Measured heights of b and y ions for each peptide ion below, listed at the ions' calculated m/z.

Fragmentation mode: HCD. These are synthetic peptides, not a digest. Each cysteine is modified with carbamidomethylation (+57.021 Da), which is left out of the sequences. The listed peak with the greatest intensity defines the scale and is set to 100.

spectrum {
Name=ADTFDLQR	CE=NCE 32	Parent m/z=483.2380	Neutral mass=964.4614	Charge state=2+
|Mass|Abund (%)|label|
|-----|-----|-----|
|175.119|16|y1|
|187.071|25|b2|
|288.119|11|b3|
|303.178|13|y2|
|339.682|5|y5^2+|
|390.206|2|y6^2+|
|416.262|44|y3|
|435.187|1|b4|
|531.289|100|y4|
|550.214|1|b5|
|678.357|61|y5|
|779.405|46|y6|
|894.432|11|y7|
}

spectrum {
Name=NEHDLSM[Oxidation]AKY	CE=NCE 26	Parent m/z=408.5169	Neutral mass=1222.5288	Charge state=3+
|Mass|Abund (%)|label|
|-----|-----|-----|
|182.081|28|y1|
|248.593|8|b4^2+|
|264.628|15|y4^2+|
|305.135|9|b5^2+|
|308.144|22|y5^2+|
|310.176|24|y2|
|381.213|66|y3|
|490.729|17|y8^2+|
|496.179|59|b4|
|528.249|100|y4|
|555.250|11|y9^2+|
|609.263|26|b5|
|615.281|37|y5|
|696.295|10|b6|
|843.392|8|y7|
}

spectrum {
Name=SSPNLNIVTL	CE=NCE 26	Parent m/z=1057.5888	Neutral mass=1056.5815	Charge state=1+
|Mass|Abund (%)|label|
|-----|-----|-----|
|233.150|1|y2|
|332.218|3|y3|
|386.167|6|b4|
|445.302|1|y4|
|499.251|26|b5|
|559.345|6|y5|
|613.294|31|b6|
|672.429|2|y6|
|726.378|100|b7|
|825.446|65|b8|
|883.525|46|y8|
|926.494|32|b9|
|970.557|1|y9|
}

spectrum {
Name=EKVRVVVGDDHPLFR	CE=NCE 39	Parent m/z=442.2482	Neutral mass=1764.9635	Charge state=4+
|Mass|Abund (%)|label|
|-----|-----|-----|
|175.119|30|y1|
|257.161|1|b4^2+|
|266.666|15|y4^2+|
|322.187|18|y2|
|335.195|8|y5^2+|
|357.213|1|b3|
|392.709|3|y6^2+|
|435.271|28|y3|
|450.222|1|y7^2+|
|470.593|1|y12^3+|
|478.733|10|y8^2+|
|503.616|2|y13^3+|
|513.314|3|b4|
|528.267|4|y9^2+|
|532.324|100|y4|
|612.383|2|b5|
|669.383|10|y5|
|711.451|2|b6|
|784.410|2|y6|
|899.437|1|y7|
|956.458|3|y8|
|982.568|1|b9|
|1055.527|1|y9|
|1097.595|2|b10|
}

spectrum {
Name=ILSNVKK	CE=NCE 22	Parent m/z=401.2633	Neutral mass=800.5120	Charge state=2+
|Mass|Abund (%)|label|
|-----|-----|-----|
|147.113|7|y1|
|227.175|27|b2|
|275.208|1|y2|
|288.179|1|y5^2+|
|344.721|8|y6^2+|
|428.250|1|b4|
|488.319|4|y4|
|527.319|2|b5|
|575.351|100|y5|
|688.435|39|y6|
}

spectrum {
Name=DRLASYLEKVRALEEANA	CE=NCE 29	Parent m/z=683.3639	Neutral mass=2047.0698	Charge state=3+
|Mass|Abund (%)|label|
|-----|-----|-----|
|204.098|39|y2|
|272.135|2|b2|
|275.135|6|y3|
|353.680|2|b6^2+|
|404.178|2|y4|
|410.222|4|b7^2+|
|456.257|2|b4|
|474.743|2|b8^2+|
|533.220|1|y5|
|538.790|1|b9^2+|
|543.289|6|b5|
|550.807|3|y10^2+|
|588.325|6|b10^2+|
|666.375|9|b11^2+|
|701.894|4|b12^2+|
|706.352|24|b6|
|758.436|19|b13^2+|
|819.436|13|b7|
|822.957|25|b14^2+|
|887.478|55|b15^2+|
|922.997|100|b16^2+|
|948.479|13|b8|
|972.511|4|y9|
|980.018|11|b17^2+|
|1100.606|1|y10|
}

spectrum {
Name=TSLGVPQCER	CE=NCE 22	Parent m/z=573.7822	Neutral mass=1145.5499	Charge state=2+
|Mass|Abund (%)|label|
|-----|-----|-----|
|189.087|3|b2|
|302.171|2|b3|
|345.155|4|y5^2+|
|359.193|11|b4|
|394.690|1|y6^2+|
|458.261|25|b5|
|479.742|12|y8^2+|
|689.304|100|y5|
|788.372|4|y6|
|845.393|17|y7|
|958.477|4|y8|
}

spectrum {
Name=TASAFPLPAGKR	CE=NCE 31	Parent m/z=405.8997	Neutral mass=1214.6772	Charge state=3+
|Mass|Abund (%)|label|
|-----|-----|-----|
|173.092|17|b2|
|175.119|13|y1|
|260.124|3|b3|
|264.666|28|y5^2+|
|321.208|2|y6^2+|
|360.235|5|y3|
|369.735|22|y7^2+|
|431.272|12|y4|
|443.269|12|y8^2+|
|478.230|10|b5|
|522.303|5|y10^2+|
|528.325|100|y5|
|575.282|5|b6|
|641.409|9|y6|
|738.462|56|y7|
}

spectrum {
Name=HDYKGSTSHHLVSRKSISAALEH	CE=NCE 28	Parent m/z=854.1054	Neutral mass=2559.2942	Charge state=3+
|Mass|Abund (%)|label|
|-----|-----|-----|
|156.077|100|y1|
|253.093|67|b2|
|285.119|19|y2|
|398.203|14|y3|
|416.156|18|b3|
|544.251|9|b4|
|774.436|11|y14^2+|
|867.445|8|b15^2+|
|886.482|9|y16^2+|
|967.503|9|b17^2+|
|980.522|9|y18^2+|
|1009.032|39|y19^2+|
|1046.538|8|b19^2+|
|1073.080|26|y20^2+|
|1082.056|16|b20^2+|
|1138.598|33|b21^2+|
|1154.611|69|y21^2+|
|1203.120|89|b22^2+|
|1212.125|13|y22^2+|
}